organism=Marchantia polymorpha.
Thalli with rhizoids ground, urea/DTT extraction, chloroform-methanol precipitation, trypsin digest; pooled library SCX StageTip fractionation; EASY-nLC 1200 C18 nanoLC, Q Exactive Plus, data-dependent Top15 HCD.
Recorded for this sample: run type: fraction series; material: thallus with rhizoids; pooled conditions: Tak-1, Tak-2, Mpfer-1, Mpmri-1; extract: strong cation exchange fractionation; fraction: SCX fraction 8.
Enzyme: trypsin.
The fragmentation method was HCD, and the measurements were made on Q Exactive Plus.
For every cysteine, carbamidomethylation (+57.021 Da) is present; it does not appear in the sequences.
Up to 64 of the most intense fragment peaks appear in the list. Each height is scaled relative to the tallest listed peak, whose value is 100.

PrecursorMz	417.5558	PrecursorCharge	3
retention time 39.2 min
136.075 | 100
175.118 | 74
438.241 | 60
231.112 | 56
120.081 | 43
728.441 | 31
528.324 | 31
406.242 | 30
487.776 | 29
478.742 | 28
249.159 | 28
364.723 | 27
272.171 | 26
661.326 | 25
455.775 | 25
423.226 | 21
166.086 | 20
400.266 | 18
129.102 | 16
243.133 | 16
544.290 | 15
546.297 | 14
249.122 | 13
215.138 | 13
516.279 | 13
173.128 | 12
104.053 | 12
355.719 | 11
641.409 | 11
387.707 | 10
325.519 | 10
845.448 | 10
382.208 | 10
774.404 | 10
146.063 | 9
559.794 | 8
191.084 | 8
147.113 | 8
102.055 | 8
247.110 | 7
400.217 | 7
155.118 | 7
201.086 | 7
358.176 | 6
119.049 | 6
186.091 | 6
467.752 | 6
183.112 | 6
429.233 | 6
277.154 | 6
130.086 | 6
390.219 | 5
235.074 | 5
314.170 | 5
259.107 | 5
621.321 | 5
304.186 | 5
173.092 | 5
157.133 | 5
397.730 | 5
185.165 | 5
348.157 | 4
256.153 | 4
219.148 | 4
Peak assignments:
m/z 102.055: a1+
m/z 104.053: immonium M
m/z 120.081: immonium F
m/z 175.118: y1+
m/z 249.122: a2+
m/z 256.153: y4-NH3++
m/z 259.107: b2-H2O+
m/z 272.171: y2+
m/z 325.519: y8+++
m/z 348.157: internal M[Oxidation]SI
m/z 355.719: y6-H2O++
m/z 358.176: b3-H2O+
m/z 364.723: y6++
m/z 400.266: y3+
m/z 406.242: y7-CH4SO++
m/z 429.233: y7-H2O++
m/z 438.241: y7++
m/z 455.775: y8-CH4SO++
m/z 487.776: y8++
m/z 528.324: y4+
m/z 641.409: y5+
m/z 728.441: y6+
Leading candidate: EFVM[Oxidation]SIQKPR [near certain]
Modified residues: oxidation on M4; Molecular formula: C55H91N15O16S; Theoretical neutral mass: 1249.6489 Da; Precursor error: -2.7 ppm; Intensity explained: 46%; Bond coverage: 8 of 9; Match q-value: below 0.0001; From protein: 6-phosphogluconate dehydrogenase, decarboxylating (Mp_6g16320, A0AAF6BSN3); Residues: 65-74; Species: Marchantia polymorpha; Observed mass: 1249.646 Da